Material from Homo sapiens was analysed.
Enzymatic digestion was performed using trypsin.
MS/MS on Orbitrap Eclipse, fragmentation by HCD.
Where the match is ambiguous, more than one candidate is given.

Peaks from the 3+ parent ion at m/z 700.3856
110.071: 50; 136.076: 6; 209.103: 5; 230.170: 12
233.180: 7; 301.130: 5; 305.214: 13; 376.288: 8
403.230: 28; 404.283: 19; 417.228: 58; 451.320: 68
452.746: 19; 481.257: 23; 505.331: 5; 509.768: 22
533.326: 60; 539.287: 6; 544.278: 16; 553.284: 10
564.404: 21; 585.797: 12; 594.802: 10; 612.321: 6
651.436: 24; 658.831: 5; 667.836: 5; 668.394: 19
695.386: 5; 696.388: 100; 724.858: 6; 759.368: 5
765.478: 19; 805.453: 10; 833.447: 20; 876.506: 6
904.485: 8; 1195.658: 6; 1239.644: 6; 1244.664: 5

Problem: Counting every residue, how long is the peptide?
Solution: It contains 14 residues.

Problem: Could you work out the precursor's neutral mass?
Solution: (m/z − 1.00728) × 3 = 2098.135 Da.

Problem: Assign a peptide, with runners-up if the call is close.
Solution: [TMTpro]-VEYHAGGSTQNSIK[TMTpro], probability 0.99

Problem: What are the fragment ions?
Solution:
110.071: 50 H immonium; 136.076: 6 Y immonium; 209.103: 5 int HA; 230.170: 12 ?
233.180: 7 ?; 301.130: 5 int YH; 305.214: 13 cleaved tag; 376.288: 8 a1
403.230: 28 ?; 404.283: 19 b1; 417.228: 58 b4^2; 451.320: 68 y1
452.746: 19 b5^2; 481.257: 23 b6^2; 505.331: 5 a2; 509.768: 22 b7^2
533.326: 60 b2; 539.287: 6 ?; 544.278: 16 b8-H2O^2; 553.284: 10 b8^2
564.404: 21 y2; 585.797: 12 ?; 594.802: 10 b9-H2O^2; 612.321: 6 ?
651.436: 24 y3; 658.831: 5 b10-H2O^2; 667.836: 5 b10^2; 668.394: 19 a3
695.386: 5 ?; 696.388: 100 b3; 724.858: 6 b11^2; 759.368: 5 b12-H2O^2
765.478: 19 y4; 805.453: 10 a4; 833.447: 20 b4; 876.506: 6 y5-NH3
904.485: 8 b5; 1195.658: 6 y9; 1239.644: 6 ?; 1244.664: 5 ?

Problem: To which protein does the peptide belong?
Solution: Adenosine kinase (ADK, P55263), residues 75 to 88.

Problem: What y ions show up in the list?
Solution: y1, y2, y3, y4 and y9.

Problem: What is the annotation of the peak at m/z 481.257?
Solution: The peak at m/z 481.257 is b6^2: the first 6 residues (VEYHAG), charge 2+.